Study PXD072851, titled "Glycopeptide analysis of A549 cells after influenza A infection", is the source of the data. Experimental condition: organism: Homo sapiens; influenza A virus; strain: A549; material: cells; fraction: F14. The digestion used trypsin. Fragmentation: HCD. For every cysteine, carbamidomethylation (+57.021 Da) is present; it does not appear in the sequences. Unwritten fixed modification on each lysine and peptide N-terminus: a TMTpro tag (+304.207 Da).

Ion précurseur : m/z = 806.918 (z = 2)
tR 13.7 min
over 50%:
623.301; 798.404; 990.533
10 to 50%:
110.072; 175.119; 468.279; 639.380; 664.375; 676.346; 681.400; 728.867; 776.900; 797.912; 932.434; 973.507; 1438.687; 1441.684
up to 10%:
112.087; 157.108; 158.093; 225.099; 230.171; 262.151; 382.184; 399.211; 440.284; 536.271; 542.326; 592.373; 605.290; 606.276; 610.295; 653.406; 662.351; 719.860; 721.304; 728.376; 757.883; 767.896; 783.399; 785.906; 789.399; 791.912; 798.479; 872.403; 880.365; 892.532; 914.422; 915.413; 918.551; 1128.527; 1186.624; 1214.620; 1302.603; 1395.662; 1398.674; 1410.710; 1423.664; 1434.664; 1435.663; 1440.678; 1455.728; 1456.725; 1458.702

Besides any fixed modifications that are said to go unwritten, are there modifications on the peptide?
No.

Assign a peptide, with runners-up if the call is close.
YGRPPDSHHSR
ID confidence: 99%

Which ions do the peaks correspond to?
y1 175.12, y2 262.15, y3 399.21, y4 536.27, y5 623.30, y8 932.43, b1 468.28, b3 681.40, b6 990.53, b8 1214.62, b9++ 676.35, b10++ 719.86, y1-H2O 157.11, y1-NH3 158.09, y3-NH3 382.18, y5-H2O 605.29, y5-NH3 606.28, y6-NH3 721.30, y8-H2O 914.42, y8-NH3 915.41, y10-NH3 1128.53, b3-NH3 664.38, b6-NH3 973.51, a1 440.28, a3 653.41, a8 1186.62, prec-H2O++ 797.91, prec-NH3++ 798.40, SH internal 225.10, imm. H 110.07, imm. R-NH3 112.09

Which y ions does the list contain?
y1, y2, y3, y4, y5 and y8.

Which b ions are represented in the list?
b1, b3, b6, b8, b9 and b10.

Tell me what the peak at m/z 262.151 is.
The ion at m/z 262.151 is y2, corresponding to the last 2 residues (SR), charge 1+.